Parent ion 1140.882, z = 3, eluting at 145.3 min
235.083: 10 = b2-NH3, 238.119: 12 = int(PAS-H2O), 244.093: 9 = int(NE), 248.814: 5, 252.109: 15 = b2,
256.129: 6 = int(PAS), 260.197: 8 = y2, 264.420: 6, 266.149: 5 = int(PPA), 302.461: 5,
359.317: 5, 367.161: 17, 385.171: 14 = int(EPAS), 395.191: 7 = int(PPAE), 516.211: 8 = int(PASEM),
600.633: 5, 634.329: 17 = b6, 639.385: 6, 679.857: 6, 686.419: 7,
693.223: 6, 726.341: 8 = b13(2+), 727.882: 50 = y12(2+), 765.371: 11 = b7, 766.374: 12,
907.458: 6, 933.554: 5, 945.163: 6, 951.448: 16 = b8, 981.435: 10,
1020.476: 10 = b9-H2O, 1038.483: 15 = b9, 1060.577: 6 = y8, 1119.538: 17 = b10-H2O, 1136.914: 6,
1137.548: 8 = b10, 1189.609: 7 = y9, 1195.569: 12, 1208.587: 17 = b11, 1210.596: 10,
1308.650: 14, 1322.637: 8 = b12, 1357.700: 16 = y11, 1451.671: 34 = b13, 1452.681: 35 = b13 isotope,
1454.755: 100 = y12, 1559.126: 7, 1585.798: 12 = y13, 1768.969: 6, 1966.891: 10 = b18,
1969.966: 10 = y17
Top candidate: NHPSVVMWSVANEPASEMPPAEFYFETLIK 99%
Modifications: none
Elemental formula: C157H230N36O46S2
Monoisotopic mass: 3419.6206 Da
Cleavages seen: 15 of 29
Protein match: Beta-glucuronidase (GUSB, A0A671TNR7)
Taxon: Sparus aurata
Order not shown by the fragments: N1-H2, P3-V6, P14-E17, P20-A21, F23-L28, I29-K30

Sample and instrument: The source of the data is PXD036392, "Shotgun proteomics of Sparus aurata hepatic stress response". Sampled organism(s): Sparus aurata. Experimental condition: material: liver; trial: overcrowding; time: 54 days. Cleavage enzyme: trypsin. Measured on Q Exactive.